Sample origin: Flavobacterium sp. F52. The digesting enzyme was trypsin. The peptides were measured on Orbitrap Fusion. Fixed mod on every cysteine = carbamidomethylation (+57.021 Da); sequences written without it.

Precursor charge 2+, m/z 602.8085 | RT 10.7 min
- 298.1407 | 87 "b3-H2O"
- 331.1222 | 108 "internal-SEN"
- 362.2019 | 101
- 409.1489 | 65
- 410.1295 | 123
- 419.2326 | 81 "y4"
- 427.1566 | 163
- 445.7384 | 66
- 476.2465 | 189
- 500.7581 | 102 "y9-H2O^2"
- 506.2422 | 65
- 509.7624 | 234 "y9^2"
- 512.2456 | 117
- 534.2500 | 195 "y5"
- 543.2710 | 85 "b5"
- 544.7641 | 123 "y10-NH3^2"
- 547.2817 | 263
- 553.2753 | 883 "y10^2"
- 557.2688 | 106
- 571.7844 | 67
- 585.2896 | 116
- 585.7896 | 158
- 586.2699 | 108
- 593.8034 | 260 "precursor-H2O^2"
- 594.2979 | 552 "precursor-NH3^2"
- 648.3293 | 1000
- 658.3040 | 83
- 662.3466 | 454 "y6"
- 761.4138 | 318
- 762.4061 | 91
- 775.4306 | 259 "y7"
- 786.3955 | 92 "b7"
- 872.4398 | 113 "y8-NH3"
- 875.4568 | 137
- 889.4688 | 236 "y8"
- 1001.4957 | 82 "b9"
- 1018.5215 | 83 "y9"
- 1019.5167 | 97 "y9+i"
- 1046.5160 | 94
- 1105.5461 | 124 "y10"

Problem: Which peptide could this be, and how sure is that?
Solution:
#1 VSENLKDNTGK (confidence 0.99)

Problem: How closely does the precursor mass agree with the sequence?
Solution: Calculation gives m/z 602.8120, hence an error of -5.9 ppm.

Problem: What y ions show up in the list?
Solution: y4, y5, y6, y7, y8, y9 and y10.

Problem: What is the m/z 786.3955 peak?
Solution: The identity of the m/z 786.3955 peak is b7: the first 7 residues (VSENLKD), charge 1+.